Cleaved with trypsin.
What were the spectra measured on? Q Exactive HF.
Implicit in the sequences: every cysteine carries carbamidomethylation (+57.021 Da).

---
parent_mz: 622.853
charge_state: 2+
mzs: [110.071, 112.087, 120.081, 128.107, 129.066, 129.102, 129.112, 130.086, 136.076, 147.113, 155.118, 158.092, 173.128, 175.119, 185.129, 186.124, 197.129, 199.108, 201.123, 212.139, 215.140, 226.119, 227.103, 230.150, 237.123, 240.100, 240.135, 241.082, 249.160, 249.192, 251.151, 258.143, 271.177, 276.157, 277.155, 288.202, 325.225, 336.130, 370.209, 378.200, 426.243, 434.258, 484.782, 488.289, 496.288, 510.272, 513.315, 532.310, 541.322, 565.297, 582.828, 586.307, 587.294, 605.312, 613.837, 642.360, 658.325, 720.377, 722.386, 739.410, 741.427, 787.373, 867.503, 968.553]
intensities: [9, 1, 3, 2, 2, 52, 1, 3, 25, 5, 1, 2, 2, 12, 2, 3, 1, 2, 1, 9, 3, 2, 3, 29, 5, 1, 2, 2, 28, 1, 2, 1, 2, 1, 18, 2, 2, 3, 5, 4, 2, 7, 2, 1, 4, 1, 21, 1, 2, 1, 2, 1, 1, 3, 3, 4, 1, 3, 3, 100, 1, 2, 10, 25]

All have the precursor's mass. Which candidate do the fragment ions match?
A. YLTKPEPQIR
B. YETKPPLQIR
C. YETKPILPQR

(A)

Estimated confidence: firm
Peak identities: 175.12 y(1), 288.20 y(2), 513.32 y(4), 642.36 y(5), 739.41 y(6), 370.21 y(6)^2, 867.50 y(7), 434.26 y(7)^2, 968.55 y(8), 484.78 y(8)^2, 541.32 y(9)^2, 277.16 b(2), 378.20 b(3), 158.09 y(1)-17, 271.18 y(2)-17, 496.29 y(4)-17, 722.39 y(6)-17, 488.29 b(4)-18, 249.16 a(2), 197.13 internal LT-18, 199.11 internal PE-28, 212.14 internal TK-18, 215.14 internal LT, 226.12 internal PQ, 227.10 internal PE, 230.15 internal TK, 565.30 internal PEPQI, 112.09 immonium R-17, 129.11 immonium R, 136.08 immonium Y